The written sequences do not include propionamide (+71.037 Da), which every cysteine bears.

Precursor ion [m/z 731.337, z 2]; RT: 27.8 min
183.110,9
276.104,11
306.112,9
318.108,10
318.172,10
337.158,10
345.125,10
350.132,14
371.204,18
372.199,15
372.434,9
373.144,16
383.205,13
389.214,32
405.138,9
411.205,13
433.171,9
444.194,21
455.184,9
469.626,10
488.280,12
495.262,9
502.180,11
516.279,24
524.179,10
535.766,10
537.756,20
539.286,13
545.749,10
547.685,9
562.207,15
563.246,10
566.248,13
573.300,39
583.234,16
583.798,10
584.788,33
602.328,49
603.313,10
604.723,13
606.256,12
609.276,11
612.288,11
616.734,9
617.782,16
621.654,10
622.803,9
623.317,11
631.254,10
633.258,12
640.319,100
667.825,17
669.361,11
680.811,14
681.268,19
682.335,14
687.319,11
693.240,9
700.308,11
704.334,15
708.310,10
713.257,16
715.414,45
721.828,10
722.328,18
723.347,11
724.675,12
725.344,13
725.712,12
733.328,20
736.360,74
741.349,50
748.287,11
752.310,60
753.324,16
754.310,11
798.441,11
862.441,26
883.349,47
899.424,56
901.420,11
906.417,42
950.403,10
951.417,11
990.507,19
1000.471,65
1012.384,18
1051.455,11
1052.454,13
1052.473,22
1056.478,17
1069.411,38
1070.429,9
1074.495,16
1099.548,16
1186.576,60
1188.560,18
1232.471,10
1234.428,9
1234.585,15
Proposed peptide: TCSVTYYGPSGQK
How sure: 99%
Other candidates: none
Modified residues: only the fixed ones; Share of listed intensity explained: 24%; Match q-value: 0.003; From protein: CD166 antigen (ALCAM, Q13740); Position in protein: 219-231; Species: Homo sapiens; Observed mass: 1460.659 Da; Cleavage: one end was not made by the enzyme; Order not shown by the fragments: P9-K13
Fragment ions:
b2 276.104
b3-H2O 345.125
b4-H2O 444.194
y5 516.279
b5 563.246
y6 573.300
y11-H2O 2+ 584.788
y12 2+ 680.811
b6-H2O 708.310
parent-H2O 2+ 722.328
y7 736.360
y8 899.424
y9 1000.471
y10 1099.548
y11 1186.576

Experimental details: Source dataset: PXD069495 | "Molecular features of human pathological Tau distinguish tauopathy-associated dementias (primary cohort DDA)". This sample is of Homo sapiens origin. Sample conditions: material: cerebral cortex; clinical group: chronic traumatic encephalopathy; extract: sarkosyl-insoluble fraction. Protease: trypsin. Note that the instrument was timsTOF Pro.